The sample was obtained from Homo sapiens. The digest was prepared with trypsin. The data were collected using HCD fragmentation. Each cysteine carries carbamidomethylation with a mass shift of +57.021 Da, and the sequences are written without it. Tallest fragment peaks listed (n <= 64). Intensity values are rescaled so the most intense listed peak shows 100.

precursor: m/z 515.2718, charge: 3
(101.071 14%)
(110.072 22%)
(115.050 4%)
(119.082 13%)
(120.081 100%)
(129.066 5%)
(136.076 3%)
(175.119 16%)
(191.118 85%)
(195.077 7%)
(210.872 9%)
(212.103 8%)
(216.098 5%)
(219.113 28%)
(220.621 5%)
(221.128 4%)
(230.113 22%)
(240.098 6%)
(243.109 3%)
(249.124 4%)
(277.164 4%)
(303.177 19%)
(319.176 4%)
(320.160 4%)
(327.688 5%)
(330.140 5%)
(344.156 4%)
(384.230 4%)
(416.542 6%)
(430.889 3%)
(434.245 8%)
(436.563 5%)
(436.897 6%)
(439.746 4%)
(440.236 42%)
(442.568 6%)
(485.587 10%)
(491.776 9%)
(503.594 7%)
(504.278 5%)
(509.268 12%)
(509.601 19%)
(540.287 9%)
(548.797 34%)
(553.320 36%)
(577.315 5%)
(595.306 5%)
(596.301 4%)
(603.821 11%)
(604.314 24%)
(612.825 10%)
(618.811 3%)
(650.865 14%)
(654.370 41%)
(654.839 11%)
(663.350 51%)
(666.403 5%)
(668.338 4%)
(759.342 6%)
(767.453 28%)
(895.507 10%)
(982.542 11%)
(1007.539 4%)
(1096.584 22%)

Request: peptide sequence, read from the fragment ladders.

The 3+ precursor at m/z 515.2718 corresponds to a neutral mass of 1542.794 Da.

y series, C-terminal residue first, counted from water plus a proton (19.018):
y1 175.119: +156.101 = R
y2 303.177: +128.058 = Q
y3 440.236: +137.059 = H
y4 553.320: +113.084 = L/I
y5 654.370: +101.050 = T
y6 767.453: +113.083 = L/I
y7 895.507: +128.054 = Q
y8 982.542: +87.035 = S
y9 1096.584: +114.042 = N
Difference between MH+ and the last y ion: 447.22 = an unresolved gap

b series | from N-terminus | start H+ (1.007):
b2 219.113: +218.106 = maybe A + F; order not shown
b3 320.160: +101.047 = T

The complement of y 1096.584 lies 128.06 from b 320.160: Q

So far the sequence reads (218.106 Da)TQNSQLTLHQR, with masses in place of the unread parts. Read L as L or I.

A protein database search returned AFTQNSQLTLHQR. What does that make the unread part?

218.106 Da is AF, whose residues add up to 218.106.
Peptide mass: 1542.790 Da (calculated).

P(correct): 0.99
Fragment matches:
120.08  imm F
191.12  a2
663.35  y11²⁺
440.24  y3
654.37  y5
553.32  y4
548.80  y9²⁺
219.11  b2
767.45  y6
604.31  y10-NH3²⁺
230.11  internal TQ
1096.58  y9
110.07  imm H
509.60  p-H2O³⁺ isotope
303.18  y2
175.12  y1
101.07  imm Q
509.27  p-H2O³⁺
603.82  y10-H2O²⁺
982.54  y8
654.84  y11-NH3²⁺
612.83  y10²⁺
895.51  y7
540.29  y9-NH3²⁺
491.78  y8²⁺
212.10  internal TQ-H2O
759.34  b7-H2O
442.57  y11³⁺
327.69  y5²⁺
330.14  internal QNS
216.10  internal SQ
220.62  y3²⁺
439.75  y7-NH3²⁺
277.16  y4²⁺
320.16  b3
221.13  internal FT-CO
319.18  y5-NH3²⁺
384.23  y6²⁺
249.12  internal FT
344.16  internal TQN
243.11  internal QN